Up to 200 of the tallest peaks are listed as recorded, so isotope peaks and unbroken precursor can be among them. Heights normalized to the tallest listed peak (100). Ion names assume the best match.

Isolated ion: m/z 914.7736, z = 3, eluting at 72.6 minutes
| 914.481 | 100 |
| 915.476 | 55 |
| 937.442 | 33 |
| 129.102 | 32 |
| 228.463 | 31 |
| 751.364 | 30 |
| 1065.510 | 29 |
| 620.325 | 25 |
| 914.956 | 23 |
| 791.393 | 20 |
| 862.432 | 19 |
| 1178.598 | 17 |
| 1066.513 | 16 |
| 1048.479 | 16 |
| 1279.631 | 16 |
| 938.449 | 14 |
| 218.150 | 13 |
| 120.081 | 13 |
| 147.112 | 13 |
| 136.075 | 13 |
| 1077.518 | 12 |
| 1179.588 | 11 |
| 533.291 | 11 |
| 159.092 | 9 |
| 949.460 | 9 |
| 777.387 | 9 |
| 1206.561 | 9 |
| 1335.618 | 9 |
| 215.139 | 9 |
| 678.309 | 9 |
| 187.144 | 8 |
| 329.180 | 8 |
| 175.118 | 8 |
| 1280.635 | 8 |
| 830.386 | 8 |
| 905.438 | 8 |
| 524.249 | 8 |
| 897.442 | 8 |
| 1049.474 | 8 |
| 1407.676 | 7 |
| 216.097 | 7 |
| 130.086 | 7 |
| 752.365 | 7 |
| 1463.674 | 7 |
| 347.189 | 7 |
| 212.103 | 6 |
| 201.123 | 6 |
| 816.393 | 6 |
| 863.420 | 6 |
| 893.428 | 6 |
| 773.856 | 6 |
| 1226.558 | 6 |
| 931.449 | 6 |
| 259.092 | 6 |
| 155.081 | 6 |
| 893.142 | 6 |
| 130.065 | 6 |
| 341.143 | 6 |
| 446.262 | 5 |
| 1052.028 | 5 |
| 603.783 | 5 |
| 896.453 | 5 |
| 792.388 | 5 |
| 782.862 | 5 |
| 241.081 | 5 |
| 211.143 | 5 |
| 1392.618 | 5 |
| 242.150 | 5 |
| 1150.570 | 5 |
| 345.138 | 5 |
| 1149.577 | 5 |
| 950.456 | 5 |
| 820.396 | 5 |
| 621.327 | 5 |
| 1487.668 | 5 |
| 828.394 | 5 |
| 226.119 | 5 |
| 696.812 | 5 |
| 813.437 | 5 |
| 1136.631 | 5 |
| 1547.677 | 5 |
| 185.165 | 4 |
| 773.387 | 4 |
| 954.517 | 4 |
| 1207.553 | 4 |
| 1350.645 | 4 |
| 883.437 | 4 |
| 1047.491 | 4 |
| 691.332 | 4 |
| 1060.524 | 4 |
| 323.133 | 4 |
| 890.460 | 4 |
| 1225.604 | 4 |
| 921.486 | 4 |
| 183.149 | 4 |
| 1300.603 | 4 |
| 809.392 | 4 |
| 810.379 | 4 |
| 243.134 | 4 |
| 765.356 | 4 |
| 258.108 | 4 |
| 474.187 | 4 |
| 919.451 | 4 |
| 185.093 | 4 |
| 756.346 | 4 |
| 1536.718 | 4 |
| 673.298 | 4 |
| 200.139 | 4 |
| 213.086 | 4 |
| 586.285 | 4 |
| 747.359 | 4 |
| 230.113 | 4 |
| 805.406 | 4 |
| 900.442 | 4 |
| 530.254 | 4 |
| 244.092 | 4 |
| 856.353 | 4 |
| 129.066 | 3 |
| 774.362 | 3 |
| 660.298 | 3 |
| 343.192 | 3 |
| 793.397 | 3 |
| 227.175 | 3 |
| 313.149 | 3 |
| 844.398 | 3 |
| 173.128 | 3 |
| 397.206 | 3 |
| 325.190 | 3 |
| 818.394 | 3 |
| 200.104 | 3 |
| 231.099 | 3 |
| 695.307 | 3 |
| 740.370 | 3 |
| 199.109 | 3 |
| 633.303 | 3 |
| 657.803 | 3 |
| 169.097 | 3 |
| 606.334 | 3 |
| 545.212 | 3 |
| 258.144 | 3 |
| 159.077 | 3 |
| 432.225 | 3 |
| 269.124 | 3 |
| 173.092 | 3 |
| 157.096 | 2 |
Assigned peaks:
937.442  y8+
129.102  y1-H2O+
751.364  y7+
1065.510  y9+
620.325  y6+
791.393  b7+
862.432  b8+
1178.598  y10+
1066.513  y9+ isotope
1048.479  y9-NH3+
1279.631  y11+
938.449  y8+ isotope
218.150  y2+
147.112  y1+
1077.518  b10+
533.291  y5+
159.092  Imm-W
949.460  b9+
1206.561  b11+
1335.618  b12+
215.139  internal TI
678.309  b6+
187.144  internal TI-CO
329.180  y3-H2O+
1280.635  y11+ isotope
830.386  b16-H2O++
524.249  y9-H2O++
1049.474  y9-NH3+ isotope
1407.676  y13+
216.097  internal SQ
130.086  y1-NH3+
752.365  y7+ isotope
1463.674  b14+
347.189  y3+
212.103  internal GAT-H2O
201.123  y2-NH3+
773.856  b15-H2O++
931.449  b9-H2O+
259.092  internal EE
155.081  internal AT-H2O
446.262  y4+
603.783  b11++
782.862  b15++
241.081  internal EE-H2O
1392.618  b13+
242.150  internal IQ
345.138  internal SQE
950.456  b9+ isotope
621.327  y6+ isotope
696.812  b13++
1547.677  b15-NH3+
773.387  b7-H2O+
1350.645  y12+
1047.491  y9-H2O+
243.134  internal EI
258.108  internal QE
1536.718  y14+
200.139  y2-H2O+
230.113  internal GAT
530.254  b10-H2O++
129.066  internal GA
774.362  b15-H2O++ isotope
660.298  b6-H2O+
231.099  internal EE-CO
258.144  y5-H2O++
159.077  internal AS
173.092  internal AT
Proposed sequence: KTMTSEIASQEEGATIQWMSSVEAK, probability 0.99
Precursor mass error: +3.7 ppm; Matched intensity: 52%; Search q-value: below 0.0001; Taxon: Homo sapiens; Precursor neutral mass: 2741.299 Da

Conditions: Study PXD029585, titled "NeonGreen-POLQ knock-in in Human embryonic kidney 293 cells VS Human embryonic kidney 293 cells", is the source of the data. The sample derives from Homo sapiens. Recorded for this sample: strain: HEK-293T; material: nuclear extract; extract: mNeonGreen-Trap immunoprecipitation. Proteins were proteolysed with trypsin. Data were collected with HCD fragmentation on Orbitrap Exploris 480.